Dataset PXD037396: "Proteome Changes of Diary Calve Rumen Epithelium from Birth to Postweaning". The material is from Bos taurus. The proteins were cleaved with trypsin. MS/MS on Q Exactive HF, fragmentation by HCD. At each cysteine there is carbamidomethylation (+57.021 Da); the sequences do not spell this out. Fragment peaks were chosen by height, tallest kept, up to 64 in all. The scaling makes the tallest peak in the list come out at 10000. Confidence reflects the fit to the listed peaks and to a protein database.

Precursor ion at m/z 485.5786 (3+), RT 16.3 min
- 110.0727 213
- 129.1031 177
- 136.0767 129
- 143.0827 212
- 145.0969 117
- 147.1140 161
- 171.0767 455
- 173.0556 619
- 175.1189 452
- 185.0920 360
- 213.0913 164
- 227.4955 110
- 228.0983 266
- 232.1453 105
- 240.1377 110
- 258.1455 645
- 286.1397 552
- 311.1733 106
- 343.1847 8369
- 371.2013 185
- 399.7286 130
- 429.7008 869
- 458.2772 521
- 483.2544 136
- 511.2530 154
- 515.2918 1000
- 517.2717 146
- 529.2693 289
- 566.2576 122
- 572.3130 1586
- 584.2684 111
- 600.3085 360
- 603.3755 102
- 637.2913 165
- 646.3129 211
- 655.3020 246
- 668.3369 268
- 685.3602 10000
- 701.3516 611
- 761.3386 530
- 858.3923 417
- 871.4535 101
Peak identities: 147.1140 = y1 | 371.2013 = y3 | 529.2693 = y5 | 600.3085 = y6 | 701.3516 = y7 | 871.4535 = y9 | 584.2684 = b7 | 655.3020 = b8 | 129.1031 = y1-H2O | 511.2530 = y5-H2O | 566.2576 = b7-H2O | 637.2913 = b8-H2O | 185.0920 = a2 | 110.0727 = immonium H
Likeliest peptide: DPGGVGTAVTAASHSK
Confidence: very likely
Modified residues: none; Chemical formula: C60H99N19O23; Calculated mass: 1453.7161 Da; Cleavages seen: 7 of 15; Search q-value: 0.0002; Precursor neutral mass: 1453.714 Da